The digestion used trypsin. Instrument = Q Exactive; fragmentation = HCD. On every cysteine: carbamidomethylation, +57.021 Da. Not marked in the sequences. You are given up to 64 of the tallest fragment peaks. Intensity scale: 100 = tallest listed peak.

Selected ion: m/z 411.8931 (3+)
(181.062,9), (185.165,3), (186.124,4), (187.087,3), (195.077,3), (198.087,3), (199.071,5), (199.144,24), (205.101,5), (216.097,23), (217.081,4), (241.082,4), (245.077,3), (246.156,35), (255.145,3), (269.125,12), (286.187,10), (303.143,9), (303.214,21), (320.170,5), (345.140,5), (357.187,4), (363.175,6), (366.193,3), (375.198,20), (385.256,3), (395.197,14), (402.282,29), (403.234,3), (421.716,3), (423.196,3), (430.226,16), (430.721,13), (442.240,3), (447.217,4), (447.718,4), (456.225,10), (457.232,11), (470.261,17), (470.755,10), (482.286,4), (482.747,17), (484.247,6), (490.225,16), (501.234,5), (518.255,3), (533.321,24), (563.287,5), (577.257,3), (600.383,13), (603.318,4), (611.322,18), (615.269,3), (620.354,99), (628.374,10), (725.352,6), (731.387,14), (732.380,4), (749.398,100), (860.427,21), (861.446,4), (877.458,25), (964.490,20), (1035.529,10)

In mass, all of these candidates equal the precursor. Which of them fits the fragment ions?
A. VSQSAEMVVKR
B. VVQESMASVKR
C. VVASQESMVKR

Answer: C
Matching b and y ions: 2 for A, 4 for B and 11 for C.

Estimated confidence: 0.99
Fragment assignments: 303.214 -> y2 | 402.282 -> y3 | 533.321 -> y4 | 620.354 -> y5 | 749.398 -> y6 | 375.198 -> y6++ | 877.458 -> y7 | 964.490 -> y8 | 482.747 -> y8++ | 1035.529 -> y9 | 199.144 -> b2 | 286.187 -> y2-NH3 | 385.256 -> y3-NH3 | 731.387 -> y6-H2O | 732.380 -> y6-NH3 | 366.193 -> y6-H2O++ | 860.427 -> y7-NH3 | 430.226 -> y7-H2O++ | 430.721 -> y7-NH3++ | 198.087 -> SQ-H2O internal | 199.071 -> ES-H2O internal | 216.097 -> SQ internal | 217.081 -> ES internal | 345.140 -> SQE internal